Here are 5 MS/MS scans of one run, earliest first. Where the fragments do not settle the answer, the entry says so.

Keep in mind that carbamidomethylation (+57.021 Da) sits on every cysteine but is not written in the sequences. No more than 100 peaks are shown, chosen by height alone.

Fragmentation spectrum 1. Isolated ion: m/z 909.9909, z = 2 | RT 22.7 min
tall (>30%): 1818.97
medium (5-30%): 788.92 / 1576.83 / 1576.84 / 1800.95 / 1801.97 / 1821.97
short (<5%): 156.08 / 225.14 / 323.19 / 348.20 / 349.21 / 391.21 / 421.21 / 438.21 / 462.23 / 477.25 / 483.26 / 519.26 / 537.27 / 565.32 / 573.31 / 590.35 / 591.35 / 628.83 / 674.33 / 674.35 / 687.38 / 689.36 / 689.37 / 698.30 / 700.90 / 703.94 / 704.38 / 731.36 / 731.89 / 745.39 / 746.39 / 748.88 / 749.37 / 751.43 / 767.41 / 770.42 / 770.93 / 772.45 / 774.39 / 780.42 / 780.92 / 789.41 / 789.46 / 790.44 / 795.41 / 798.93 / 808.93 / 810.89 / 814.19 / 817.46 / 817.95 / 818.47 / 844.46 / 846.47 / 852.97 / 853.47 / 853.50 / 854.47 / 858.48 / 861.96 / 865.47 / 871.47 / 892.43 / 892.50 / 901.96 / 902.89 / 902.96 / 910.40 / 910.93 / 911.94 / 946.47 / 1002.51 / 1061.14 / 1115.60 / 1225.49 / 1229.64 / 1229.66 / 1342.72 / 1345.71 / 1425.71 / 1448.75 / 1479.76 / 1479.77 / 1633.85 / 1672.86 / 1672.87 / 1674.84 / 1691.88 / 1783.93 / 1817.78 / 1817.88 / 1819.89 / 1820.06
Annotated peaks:
438.21 → y4
537.27 → y5
590.35 → b5
591.35 → b5 isotope
674.33 → y6
704.38 → b6
731.36 → y7
788.92 → y15(2+)
817.46 → b7
818.47 → b7 isotope
844.46 → y16-NH3(2+)
852.97 → y16(2+)
853.47 → y16(2+) isotope
1002.51 → y10
1115.60 → y11
1229.64 → y12
1342.72 → y13
1479.77 → y14
1576.83 → y15
1672.87 → b16
1818.97 → p
Peptide candidates:
1. NKPHLNIGTIGHVD[-18.0106]HGK [0.65]
2. NKPHLNIGT[-18.0106]IGHVDHGK [0.15]
Localization is not certain.

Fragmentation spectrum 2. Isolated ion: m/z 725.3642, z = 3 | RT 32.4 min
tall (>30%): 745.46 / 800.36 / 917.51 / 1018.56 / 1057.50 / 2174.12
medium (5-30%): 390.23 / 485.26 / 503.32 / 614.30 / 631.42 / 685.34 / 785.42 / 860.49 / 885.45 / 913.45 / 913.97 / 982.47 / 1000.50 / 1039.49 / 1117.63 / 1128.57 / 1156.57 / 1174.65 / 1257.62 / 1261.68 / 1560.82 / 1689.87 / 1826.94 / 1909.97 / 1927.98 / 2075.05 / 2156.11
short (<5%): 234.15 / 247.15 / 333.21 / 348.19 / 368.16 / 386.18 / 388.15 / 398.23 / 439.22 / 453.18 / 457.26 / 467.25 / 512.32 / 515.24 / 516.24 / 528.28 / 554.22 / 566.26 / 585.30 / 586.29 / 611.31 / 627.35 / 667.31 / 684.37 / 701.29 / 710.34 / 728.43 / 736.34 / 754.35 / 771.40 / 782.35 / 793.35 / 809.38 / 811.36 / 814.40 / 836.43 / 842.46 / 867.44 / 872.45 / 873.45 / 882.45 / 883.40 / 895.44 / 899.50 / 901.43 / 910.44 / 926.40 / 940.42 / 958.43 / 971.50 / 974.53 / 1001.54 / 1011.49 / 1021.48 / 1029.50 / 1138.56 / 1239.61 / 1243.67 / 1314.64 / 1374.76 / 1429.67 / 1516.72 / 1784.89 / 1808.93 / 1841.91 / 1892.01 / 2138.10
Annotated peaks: no ion series assigned
Peptide candidates: no peptide assigned

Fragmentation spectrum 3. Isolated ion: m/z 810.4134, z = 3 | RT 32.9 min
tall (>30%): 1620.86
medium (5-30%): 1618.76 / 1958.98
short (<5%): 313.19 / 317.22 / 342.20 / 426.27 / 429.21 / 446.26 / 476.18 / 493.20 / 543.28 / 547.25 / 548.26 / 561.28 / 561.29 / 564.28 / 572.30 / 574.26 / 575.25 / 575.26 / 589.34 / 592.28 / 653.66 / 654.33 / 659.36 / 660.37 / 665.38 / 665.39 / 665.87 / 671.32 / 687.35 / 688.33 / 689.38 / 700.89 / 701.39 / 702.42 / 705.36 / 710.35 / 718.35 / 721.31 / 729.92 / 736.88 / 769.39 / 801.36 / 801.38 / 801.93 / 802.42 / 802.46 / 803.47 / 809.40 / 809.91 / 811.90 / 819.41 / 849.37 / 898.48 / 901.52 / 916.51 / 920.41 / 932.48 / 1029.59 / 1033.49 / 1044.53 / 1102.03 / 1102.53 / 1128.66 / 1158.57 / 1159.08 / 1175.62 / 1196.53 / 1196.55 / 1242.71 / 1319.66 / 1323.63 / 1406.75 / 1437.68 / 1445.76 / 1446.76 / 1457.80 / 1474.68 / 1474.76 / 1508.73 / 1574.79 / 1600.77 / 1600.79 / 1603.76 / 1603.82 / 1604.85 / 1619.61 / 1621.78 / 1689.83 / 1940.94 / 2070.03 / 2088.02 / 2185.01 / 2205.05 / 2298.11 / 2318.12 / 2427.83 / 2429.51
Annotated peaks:
342.20 → b3
592.28 → y10-NH3(2+)
769.39 → y6
801.38 → y14-NH3(2+)
1044.53 → y19(2+)
1102.03 → y20(2+)
1102.53 → y20(2+) isotope
1158.57 → y21(2+)
1159.08 → y21(2+) isotope
1600.79 → y14-H2O
1689.83 → y15
1940.94 → y18-H2O
1958.98 → y18
2070.03 → y19-H2O
2088.02 → y19
2185.01 → y20-H2O
2298.11 → y21-H2O
Peptide candidates:
1. IIN[+0.9840]EPTAAALAYGMDKNHKDQK [0.50]

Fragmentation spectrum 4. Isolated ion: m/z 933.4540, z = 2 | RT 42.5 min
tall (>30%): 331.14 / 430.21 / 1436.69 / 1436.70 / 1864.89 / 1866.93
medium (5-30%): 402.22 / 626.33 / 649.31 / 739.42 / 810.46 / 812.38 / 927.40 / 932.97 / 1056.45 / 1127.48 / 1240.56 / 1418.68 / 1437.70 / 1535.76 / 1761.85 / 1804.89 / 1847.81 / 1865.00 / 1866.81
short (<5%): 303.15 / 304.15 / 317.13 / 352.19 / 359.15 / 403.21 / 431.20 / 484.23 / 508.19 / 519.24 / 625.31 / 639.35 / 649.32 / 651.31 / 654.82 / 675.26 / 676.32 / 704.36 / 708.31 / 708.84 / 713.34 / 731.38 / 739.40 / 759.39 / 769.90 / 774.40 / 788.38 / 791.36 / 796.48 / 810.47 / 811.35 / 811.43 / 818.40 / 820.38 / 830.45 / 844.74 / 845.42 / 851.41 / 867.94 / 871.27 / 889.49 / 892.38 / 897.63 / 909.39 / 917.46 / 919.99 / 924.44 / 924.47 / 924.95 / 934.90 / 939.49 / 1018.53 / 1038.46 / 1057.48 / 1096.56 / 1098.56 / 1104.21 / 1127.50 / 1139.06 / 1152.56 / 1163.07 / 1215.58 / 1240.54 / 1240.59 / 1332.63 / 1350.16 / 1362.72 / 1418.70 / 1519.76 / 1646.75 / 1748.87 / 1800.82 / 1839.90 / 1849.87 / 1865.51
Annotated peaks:
303.15 → a3
331.14 → b3
402.22 → a4
430.21 → b4
626.33 → b6
739.42 → b7
810.46 → b8
909.39 → y8-H2O
924.44 → p-H2O(2+)
924.95 → p-H2O(2+) isotope
927.40 → y8
939.49 → b9
1056.45 → y9
1127.48 → y10
1240.56 → y11
1418.68 → y13-H2O
1436.69 → y13
1437.70 → y13 isotope
1535.76 → y14
Peptide candidates:
1. CGLVPVLAENYKTEGES [0.90]
PTMs: only the fixed ones; Calculated mass: 1864.8877 Da; Backbone bonds with an ion: 6 of 16; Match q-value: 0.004; Source protein: Serotransferrin (TF, Q29443)

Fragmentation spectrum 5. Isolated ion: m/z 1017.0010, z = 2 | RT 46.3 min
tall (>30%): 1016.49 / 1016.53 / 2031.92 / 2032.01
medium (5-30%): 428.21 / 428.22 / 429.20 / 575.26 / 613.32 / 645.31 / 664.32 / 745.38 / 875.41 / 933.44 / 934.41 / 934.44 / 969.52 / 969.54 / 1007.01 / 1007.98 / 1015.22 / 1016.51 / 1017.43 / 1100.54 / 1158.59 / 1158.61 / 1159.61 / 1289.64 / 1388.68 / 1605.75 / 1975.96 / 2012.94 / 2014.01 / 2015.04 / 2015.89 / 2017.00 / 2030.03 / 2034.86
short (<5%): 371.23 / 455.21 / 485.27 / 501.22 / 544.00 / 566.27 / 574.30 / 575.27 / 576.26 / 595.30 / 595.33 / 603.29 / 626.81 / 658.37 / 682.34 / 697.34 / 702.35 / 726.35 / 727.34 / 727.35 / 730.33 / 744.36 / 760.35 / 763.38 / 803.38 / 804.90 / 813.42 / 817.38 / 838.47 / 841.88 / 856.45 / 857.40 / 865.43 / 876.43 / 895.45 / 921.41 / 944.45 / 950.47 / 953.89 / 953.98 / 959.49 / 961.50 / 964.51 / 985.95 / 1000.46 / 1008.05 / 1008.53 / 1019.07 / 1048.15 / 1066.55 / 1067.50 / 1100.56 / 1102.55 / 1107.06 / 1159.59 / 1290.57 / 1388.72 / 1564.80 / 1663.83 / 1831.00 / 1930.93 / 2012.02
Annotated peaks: no ion series assigned
Peptide candidates: unknown

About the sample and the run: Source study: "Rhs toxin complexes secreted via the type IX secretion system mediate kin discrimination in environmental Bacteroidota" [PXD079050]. The sample was taken from Chryseobacterium nematophagum. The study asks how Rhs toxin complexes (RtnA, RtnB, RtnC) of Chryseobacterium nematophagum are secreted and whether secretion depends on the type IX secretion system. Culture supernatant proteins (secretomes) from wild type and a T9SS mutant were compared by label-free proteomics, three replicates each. Recorded for this sample: material: culture supernatant (secreted proteins); time: overnight culture; extract: TCA precipitation. enzyme=trypsin. Acquisition instrument: timsTOF HT.